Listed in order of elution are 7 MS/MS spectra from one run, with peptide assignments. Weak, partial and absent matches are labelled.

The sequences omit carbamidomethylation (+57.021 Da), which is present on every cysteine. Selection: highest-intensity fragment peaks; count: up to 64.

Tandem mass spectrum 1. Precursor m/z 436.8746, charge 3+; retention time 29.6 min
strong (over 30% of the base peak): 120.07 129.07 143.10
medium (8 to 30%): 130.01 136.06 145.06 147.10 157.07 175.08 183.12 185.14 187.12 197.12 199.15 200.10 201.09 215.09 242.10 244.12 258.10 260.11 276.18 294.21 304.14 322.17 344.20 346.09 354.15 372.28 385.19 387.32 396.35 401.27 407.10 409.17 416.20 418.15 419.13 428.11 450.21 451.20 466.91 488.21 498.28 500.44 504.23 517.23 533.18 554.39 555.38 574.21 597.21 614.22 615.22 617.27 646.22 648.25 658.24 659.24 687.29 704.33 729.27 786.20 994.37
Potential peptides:
1. (ac)-RDNCVSKMEK: 0.95
Theoretical neutral mass: 1307.5962 Da
Precursor error: +4.4 ppm
Bonds covered: 7 of 9
From protein: EGF-like domain-containing protein (A0A913YRF7)
Protein's organism: Exaiptasia diaphana
Marked peaks: 147.10 (y1), 276.18 (y2), 407.10 (y3), 498.28 (y8++), 199.15 (b1), 428.11 (b3), 687.29 (b5), 344.20 (b5++), 129.07 (y1-H2O), 258.10 (y2-H2O), 517.23 (b8++ or y4-H2O)

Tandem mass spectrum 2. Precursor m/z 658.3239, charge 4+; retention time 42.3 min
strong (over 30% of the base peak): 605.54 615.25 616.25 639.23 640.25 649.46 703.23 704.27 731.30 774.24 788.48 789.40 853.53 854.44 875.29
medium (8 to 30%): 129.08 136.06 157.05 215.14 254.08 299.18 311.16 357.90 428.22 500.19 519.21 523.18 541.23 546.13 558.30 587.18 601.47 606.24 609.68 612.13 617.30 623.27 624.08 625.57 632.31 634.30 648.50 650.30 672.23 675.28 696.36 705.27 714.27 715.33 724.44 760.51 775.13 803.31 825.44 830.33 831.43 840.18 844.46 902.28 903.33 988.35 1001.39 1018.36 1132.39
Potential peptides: unassigned

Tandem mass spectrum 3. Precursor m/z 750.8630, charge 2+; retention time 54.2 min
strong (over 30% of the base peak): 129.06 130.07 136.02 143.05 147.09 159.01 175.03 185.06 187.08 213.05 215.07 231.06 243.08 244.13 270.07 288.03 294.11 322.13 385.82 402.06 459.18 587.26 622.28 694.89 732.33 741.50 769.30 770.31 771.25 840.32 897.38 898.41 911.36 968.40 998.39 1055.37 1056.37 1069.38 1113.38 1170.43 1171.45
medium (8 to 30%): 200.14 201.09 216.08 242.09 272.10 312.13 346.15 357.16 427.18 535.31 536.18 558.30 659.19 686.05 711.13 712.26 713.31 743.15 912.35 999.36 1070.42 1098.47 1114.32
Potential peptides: unidentified

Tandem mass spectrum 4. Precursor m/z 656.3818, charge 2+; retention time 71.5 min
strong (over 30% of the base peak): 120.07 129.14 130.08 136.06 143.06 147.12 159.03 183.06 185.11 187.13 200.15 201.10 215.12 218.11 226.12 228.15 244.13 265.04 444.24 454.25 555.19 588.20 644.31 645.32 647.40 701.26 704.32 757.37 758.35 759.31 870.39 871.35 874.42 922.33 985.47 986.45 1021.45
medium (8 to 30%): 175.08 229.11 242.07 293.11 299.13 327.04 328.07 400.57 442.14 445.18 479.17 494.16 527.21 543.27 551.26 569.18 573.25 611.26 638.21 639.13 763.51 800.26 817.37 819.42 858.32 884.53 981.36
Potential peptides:
1. GGLVDIIAEPSIK: 0.99
Theoretical neutral mass: 1310.7446 Da
Precursor error: +3.4 ppm
Bonds covered: 8 of 12
From protein: Coronin (A0A913YR06)
Protein's organism: Exaiptasia diaphana
Marked peaks: 147.12 (y1), 444.24 (y4), 573.25 (y5), 644.31 (y6), 757.37 (y7), 870.39 (y8), 985.47 (y9), 543.27 (y10++), 228.15 (b3), 327.04 (b4), 442.14 (b5), 555.19 (b6), 242.07 (y2-H2O), 200.15 (a3), 299.13 (a4), 647.40 (precursor-H2O++), 445.18 (y4 M+1), 758.35 (y7 M+1), 986.45 (y9 M+1)

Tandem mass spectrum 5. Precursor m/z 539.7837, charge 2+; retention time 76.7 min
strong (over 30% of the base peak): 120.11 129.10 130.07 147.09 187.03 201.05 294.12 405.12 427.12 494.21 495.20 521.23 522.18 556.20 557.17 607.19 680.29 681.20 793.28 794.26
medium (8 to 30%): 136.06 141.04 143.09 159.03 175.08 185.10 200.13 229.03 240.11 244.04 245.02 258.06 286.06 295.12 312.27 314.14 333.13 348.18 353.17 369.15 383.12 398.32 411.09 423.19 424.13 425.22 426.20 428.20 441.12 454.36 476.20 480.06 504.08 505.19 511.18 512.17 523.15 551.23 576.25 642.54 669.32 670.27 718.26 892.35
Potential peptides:
1. ADVLEAFWK: 0.99
Theoretical neutral mass: 1077.5495 Da
Precursor error: +3.1 ppm
Bonds covered: 7 of 8
From protein: Uncharacterized protein (A0A913WSE2)
Protein's organism: Exaiptasia diaphana
Marked peaks: 147.09 (y1), 333.13 (y2), 480.06 (y3), 551.23 (y4), 680.29 (y5), 793.28 (y6), 892.35 (y7), 187.03 (b2), 286.06 (b3), 129.10 (y1-H2O), 258.06 (a3), 120.11 (immonium F)

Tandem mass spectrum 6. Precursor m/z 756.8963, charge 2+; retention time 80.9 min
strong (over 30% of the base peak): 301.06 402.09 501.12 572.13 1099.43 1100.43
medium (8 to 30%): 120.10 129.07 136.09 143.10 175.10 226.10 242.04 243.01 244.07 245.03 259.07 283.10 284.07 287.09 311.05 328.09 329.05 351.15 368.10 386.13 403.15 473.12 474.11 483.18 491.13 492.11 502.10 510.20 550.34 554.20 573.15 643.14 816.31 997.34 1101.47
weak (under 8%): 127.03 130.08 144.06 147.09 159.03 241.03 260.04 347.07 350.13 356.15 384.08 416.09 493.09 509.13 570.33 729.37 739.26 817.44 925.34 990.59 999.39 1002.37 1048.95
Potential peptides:
1. ENGIPWSINVLDR: 0.99
Theoretical neutral mass: 1511.7732 Da
Precursor error: +3.2 ppm
Bonds covered: 6 of 12
From protein: Glycoside hydrolase family 5 domain-containing protein (A0A913YJH3)
Protein's organism: Exaiptasia diaphana
Marked peaks: 175.10 (y1), 729.37 (y6), 816.31 (y7), 1002.37 (y8), 1099.43 (y9), 550.34 (y9++), 301.06 (b3), 356.15 (y6-H2O++), 226.10 (b2-H2O), 283.10 (b3-H2O), 483.18 (a5), 386.13 (a4 or y3-NH3), 159.03 (immonium W), 817.44 (y7 M+1), 1100.43 (y9 M+1)

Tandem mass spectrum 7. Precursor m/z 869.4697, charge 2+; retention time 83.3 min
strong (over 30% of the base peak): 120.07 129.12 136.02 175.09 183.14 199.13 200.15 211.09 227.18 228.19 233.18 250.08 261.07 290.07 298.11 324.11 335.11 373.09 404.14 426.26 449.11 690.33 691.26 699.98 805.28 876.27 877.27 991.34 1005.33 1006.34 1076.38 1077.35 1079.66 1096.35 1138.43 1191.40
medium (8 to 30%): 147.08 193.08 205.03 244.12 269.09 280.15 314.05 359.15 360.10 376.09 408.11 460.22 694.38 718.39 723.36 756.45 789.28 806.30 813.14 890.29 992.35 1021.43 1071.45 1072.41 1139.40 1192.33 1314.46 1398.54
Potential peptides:
1. LILPYFTTTDISPEK: 0.98
Theoretical neutral mass: 1736.9237 Da
Precursor error: +0.7 ppm
Bonds covered: 10 of 14
From protein: DUF885 domain-containing protein (A0A913XD24)
Protein's organism: Exaiptasia diaphana
Marked peaks: 147.08 (y1), 373.09 (y3), 460.22 (y4), 789.28 (y7), 890.29 (y8), 991.34 (y9), 1138.43 (y10), 1398.54 (y12), 699.98 (y12++), 756.45 (y13++), 813.14 (y14++), 227.18 (b2), 199.13 (a2), 120.07 (immonium F), 136.02 (immonium Y), 992.35 (y9 M+1), 1139.40 (y10 M+1)

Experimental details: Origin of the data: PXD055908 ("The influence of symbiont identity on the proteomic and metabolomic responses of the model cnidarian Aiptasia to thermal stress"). Sample origin: Exaiptasia diaphana. Digestion enzyme: trypsin. Acquired on Orbitrap Fusion Lumos with HCD. Expect fragment mass errors of up to 0.5 m/z.